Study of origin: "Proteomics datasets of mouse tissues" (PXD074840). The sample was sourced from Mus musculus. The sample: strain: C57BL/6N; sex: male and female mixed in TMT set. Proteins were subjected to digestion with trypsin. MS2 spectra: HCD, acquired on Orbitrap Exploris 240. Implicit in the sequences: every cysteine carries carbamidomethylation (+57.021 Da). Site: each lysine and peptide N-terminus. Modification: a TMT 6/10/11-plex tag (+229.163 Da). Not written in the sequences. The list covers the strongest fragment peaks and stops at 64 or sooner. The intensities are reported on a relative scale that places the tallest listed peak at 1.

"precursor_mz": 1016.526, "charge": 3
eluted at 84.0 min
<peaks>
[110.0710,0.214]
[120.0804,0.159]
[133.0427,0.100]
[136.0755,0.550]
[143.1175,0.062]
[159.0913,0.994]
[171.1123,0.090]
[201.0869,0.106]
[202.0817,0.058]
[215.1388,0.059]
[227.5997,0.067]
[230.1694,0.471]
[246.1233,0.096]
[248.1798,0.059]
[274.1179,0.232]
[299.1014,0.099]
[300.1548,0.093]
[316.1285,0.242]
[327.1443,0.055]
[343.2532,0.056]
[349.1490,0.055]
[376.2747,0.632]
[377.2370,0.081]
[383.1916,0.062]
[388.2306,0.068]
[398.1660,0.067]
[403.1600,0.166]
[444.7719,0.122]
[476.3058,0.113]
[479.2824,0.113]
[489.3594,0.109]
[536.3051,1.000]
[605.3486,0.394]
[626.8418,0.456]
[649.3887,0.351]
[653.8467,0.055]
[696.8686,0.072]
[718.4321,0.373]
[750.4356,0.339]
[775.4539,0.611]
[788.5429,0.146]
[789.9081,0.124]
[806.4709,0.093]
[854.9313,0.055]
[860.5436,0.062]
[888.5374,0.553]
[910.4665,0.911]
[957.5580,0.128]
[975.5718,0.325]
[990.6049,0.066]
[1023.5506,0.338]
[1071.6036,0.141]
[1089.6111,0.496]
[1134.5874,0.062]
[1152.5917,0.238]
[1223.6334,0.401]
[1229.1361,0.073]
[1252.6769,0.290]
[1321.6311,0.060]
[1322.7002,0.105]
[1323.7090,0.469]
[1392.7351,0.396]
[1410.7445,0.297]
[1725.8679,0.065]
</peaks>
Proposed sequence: FVELGLSNYASWEVAEICTLCK (confidence 99%)
Modified residues: only the fixed ones
Theoretical neutral mass: 3046.5550 Da
Explained intensity: 85%
Backbone bonds with an ion: 20 of 21
Taxon: Mus musculus
Precursor neutral mass: 3046.556 Da
Marked peaks: 536.31 = y2 | 159.09 = immonium W | 910.47 = y5 | 376.27 = y1 | 775.45 = b5 | 888.54 = b6 | 136.08 = immonium Y | 1089.61 = b8 | 230.17 = tag ion | 1323.71 = b10 | 1223.63 = y8 | 1392.74 = b11-H2O | 605.35 = b3 | 718.43 = b4 | 649.39 = y3 | 750.44 = y4 | 1023.55 = y6 | 975.57 = b7 | 1410.74 = b11 | 1252.68 = b9 | 316.13 = int(WE) | 1152.59 = y7 | 274.12 = int(SW) | 403.16 = int(SWE) | 120.08 = immonium F | 1071.60 = b8-H2O | 957.56 = b7-H2O | 476.31 = b2 | 201.09 = int(AE) | 1322.70 = y9 | 133.04 = immonium C(cam) | 246.12 = int(SW-CO) | 300.15 = int(ELG) | 171.11 = int(LG) | 377.24 = b1 | 1725.87 = b13 | 143.12 = int(LG-CO) | 1134.59 = y7-H2O | 860.54 = a6 | 215.14 = int(TL) | 202.08 = int(SN) | 349.15 = int(NYA)